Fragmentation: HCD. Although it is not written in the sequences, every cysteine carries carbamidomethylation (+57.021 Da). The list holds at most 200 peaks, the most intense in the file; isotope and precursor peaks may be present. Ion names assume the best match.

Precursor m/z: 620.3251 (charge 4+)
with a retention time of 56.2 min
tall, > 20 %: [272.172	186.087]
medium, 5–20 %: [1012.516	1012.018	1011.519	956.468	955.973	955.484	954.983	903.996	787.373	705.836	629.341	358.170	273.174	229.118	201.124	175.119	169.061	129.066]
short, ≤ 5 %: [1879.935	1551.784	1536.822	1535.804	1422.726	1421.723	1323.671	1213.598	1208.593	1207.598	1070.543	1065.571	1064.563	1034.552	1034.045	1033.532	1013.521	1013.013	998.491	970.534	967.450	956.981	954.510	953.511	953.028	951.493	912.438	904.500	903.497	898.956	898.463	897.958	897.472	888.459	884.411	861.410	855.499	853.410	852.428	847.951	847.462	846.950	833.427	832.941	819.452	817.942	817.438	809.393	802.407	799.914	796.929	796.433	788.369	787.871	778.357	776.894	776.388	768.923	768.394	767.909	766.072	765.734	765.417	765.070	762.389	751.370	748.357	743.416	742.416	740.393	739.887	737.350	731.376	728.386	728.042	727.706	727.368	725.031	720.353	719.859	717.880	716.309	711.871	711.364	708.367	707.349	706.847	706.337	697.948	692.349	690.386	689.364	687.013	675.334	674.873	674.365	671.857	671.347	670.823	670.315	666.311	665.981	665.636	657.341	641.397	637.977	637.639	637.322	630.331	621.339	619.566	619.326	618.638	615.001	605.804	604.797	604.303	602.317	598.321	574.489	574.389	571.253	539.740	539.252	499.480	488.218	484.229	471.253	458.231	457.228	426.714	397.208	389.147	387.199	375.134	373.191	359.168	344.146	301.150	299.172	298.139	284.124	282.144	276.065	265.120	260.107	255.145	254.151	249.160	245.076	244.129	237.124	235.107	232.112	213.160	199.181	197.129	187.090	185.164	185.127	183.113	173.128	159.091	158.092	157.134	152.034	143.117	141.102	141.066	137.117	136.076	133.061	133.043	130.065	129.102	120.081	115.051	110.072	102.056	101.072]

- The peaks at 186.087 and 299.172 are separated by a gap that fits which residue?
  The distance between the peaks is 113.085, which fits the residue mass of leucine or isoleucine (L/I), 113.084.

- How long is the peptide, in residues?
  21 amino acid residues.

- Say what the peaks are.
  * 133.061 = y1
* 629.341 = y5
* 742.416 = y6
* 855.499 = y7
* 970.534 = y8
* 1213.598 = y10
* 671.347 = y11^2+
* 739.887 = y12^2+
* 796.433 = y13^2+
* 846.950 = y14^2+
* 903.497 = y15^2+
* 953.028 = y16^2+
* 727.368 = y18^3+
* 765.070 = y19^3+
* 186.087 = b2
* 299.172 = b3
* 115.051 = y1-H2O
* 953.511 = y8-NH3
* 1323.671 = y11-H2O
* 731.376 = y12-NH3^2+
* 169.061 = b2-NH3
* 282.144 = b3-NH3
* 158.092 = a2
* 373.191 = CVI internal
* 375.134 = DCV internal
* 389.147 = LDC internal
* 488.218 = LDCV internal
* 101.072 = Q immonium
* 110.072 = H immonium
* 133.043 = C(cam) immonium
* 187.090 = b2 13C
* 727.706 = y18^3+ 13C
* 728.042 = y18^3+ 13C2
* 740.393 = y12^2+ 13C
* 743.416 = y6 13C
* 796.929 = y13^2+ 13C
* 903.996 = y15^2+ 13C
* 904.500 = y15^2+ 13C2
* 954.510 = y8-NH3 13C

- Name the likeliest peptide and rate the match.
  GQLDCVITLHKDQDLIKDPRN
Confidence in the match: 0.99
Alternative assignments: nothing close

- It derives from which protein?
  Outer kinetochore KNL1 complex subunit KNL1 (KNL1, Q8NG31), residues 1403 to 1423.

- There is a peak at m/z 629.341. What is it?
  What appears at m/z 629.341 is y5, namely the last 5 residues (KDPRN), charge 1+.

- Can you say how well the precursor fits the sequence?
  Calculated m/z: 620.3247; error: +0.7 ppm.